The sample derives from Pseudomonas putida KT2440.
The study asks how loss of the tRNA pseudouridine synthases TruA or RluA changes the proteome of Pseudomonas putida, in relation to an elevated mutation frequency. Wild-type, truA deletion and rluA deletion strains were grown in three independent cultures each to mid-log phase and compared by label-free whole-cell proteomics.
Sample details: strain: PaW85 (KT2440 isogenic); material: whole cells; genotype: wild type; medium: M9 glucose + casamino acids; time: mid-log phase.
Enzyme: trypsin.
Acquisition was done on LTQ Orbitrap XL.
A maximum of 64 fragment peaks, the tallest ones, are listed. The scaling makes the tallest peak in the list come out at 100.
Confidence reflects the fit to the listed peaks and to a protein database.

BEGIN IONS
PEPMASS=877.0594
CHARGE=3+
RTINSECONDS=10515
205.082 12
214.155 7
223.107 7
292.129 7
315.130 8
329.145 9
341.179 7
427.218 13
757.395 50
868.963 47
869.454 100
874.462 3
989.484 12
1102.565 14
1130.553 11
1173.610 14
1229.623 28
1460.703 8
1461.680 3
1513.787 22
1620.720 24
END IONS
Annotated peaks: 205.082 -> y2, 315.130 -> y3-H2O, 329.145 -> b3, 427.218 -> internal PSIE, 1102.565 -> a10, 1130.553 -> b10, 1229.623 -> b11, 1460.703 -> b13, 1620.720 -> b14
Match: VDNVFGDRNLVC(cam)AC(cam)PSIESYQDA [90%]
Mods: carbamidomethylation on C12 and carbamidomethylation on C14
Calculated monoisotopic mass: 2628.1585 Da
Precursor mass error: -0.8 ppm
Share of listed intensity explained: 31%
Bonds covered: 6 of 22
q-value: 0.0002
Protein: Glycine dehydrogenase (decarboxylating) 1 (gcvP1, Q88P65)
Protein's organism: Pseudomonas putida
Precursor neutral mass: 2628.156 Da